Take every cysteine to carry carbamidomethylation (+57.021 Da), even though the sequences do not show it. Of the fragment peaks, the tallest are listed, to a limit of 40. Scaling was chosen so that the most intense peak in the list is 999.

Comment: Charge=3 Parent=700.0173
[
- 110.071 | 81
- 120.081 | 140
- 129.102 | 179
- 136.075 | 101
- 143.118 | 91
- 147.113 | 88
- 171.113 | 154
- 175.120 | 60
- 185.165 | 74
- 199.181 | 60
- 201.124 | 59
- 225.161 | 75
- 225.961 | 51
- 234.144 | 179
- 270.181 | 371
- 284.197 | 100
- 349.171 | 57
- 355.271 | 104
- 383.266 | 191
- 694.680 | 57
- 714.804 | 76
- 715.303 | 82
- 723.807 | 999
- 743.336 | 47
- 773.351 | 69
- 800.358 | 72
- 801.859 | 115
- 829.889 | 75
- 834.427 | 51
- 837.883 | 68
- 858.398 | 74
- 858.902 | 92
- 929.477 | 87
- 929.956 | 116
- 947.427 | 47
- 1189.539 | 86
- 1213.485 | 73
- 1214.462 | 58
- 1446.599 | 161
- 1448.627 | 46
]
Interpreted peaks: 147.113 -> y1 +K | 234.144 -> y2 +S | 349.171 -> y3 +N(+0.98) | 743.336 -> y6 +HQE | 800.358 -> y7 +G | 947.427 -> y8 +F | 1189.539 -> y10 +NQ | 1446.599 -> y12 +PC | 723.807 -> y12++ | 773.351 -> y13++ +V | 801.859 -> y14++ +G | 858.398 -> y15++ +L | 171.113 -> b2 +GL | 270.181 -> b3 +V | 383.266 -> b4 +I | 129.102 -> y1-H2O | 714.804 -> y12-H2O++ | 715.303 -> y12-NH3++ | 143.118 -> a2 | 355.271 -> a4 | 284.197 -> internal ILG | 110.071 -> imm. H | 120.081 -> imm. F | 858.902 -> y15++ iso1
Sequence: GLVILGVPCNQFGHQEN(+0.98)SK
Estimated probability: 0.98
Mods: deamidation on N17; Elemental formula: C91H144N26O29S; Calculated mass: 2097.0313 Da; Share of listed intensity explained: 77%; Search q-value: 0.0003; Source protein: Glutathione peroxidase (gpx1b, A0A2U9BFT7); Position in protein: 12-30; Neutral mass: 2097.030 Da

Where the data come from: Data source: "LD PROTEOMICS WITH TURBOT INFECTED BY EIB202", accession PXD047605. Organism of origin: Scophthalmus maximus. Cleaved with trypsin. Instrument and fragmentation method: Q Exactive HF, HCD.